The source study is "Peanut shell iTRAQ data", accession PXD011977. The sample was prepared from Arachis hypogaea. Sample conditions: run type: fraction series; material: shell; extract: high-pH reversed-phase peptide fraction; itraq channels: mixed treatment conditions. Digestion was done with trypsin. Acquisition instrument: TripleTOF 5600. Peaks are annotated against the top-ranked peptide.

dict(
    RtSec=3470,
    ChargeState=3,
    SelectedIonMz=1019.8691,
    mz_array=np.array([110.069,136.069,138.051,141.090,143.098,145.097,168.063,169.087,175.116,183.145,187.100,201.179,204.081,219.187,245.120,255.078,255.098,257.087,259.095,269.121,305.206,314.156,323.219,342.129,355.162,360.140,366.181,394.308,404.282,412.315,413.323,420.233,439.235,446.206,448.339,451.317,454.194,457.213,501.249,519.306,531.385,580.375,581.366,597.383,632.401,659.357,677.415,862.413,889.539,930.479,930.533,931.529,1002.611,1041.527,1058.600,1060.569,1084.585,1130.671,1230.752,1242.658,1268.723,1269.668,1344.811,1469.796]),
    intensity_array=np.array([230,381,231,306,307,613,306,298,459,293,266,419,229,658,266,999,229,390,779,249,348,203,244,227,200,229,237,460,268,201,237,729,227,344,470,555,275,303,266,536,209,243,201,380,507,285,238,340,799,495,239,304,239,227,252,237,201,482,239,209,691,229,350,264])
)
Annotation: y(1) at 175.116; y(5) at 659.357; y(13) at 1469.796; b(1) at 420.233; b(2) at 519.306; b(3) at 632.401; b(6) at 889.539; b(7) at 1002.611; b(8) at 1130.671; y(9)-NH3 at 1041.527; internal PFSN at 446.206
Peptide candidates:
* [iTRAQ8plex]-DVILSGLQVDPFSNPLQASLQNLER (prob. 90%)
Modifications: an iTRAQ 8-plex tag on the N-terminus | Molecular formula: C128[13C]7H221N36[15N]O43 | Monoisotopic mass: 3056.6449 Da | Intensity explained: 22% | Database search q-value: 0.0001 | Protein match: LON peptidase N-terminal domain and RING finger protein (Ahy_A08g041299, A0A445C298) | Stretches of unproven order: L4-G6, V9-F12, S13-L20, Q21-E24